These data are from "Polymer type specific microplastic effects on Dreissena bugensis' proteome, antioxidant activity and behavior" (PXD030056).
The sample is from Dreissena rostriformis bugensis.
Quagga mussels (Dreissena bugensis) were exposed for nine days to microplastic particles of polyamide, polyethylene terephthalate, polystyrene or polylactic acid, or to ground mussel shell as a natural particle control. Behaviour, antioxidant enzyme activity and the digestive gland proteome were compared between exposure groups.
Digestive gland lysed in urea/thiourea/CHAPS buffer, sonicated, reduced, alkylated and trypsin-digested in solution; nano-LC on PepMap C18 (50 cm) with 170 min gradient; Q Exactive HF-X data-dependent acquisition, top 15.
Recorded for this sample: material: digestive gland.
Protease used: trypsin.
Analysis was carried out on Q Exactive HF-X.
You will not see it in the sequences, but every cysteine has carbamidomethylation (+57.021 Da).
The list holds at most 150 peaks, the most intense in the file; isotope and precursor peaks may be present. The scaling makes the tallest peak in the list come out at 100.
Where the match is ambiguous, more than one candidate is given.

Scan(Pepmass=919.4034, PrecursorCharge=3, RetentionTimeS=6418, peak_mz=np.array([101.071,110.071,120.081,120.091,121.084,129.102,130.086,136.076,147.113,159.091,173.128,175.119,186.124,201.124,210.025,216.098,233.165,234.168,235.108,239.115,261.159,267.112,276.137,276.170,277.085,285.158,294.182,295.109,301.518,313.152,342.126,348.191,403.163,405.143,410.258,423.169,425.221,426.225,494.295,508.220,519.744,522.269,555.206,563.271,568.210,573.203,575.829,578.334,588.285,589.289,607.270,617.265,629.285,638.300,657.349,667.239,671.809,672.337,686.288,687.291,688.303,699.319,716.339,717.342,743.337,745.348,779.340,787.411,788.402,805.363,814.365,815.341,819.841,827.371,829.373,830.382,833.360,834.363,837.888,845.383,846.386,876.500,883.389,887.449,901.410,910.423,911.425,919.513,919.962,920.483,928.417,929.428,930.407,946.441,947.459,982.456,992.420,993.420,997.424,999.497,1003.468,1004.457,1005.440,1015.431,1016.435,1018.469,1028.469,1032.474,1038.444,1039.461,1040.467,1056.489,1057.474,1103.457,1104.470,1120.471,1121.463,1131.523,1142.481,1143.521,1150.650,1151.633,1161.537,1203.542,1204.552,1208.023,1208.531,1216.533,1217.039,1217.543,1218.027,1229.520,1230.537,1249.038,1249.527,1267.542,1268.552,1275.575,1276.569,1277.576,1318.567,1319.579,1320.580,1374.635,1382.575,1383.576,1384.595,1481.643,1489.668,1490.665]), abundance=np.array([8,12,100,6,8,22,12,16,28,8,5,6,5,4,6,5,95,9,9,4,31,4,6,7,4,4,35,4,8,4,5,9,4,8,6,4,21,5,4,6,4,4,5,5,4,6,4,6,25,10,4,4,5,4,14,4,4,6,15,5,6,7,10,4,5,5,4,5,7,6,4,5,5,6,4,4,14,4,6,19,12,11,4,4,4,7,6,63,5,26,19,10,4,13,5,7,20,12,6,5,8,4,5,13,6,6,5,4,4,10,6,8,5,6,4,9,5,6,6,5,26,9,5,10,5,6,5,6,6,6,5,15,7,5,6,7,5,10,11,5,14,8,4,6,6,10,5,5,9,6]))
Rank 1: no confident match
Observed mass: 2755.188 Da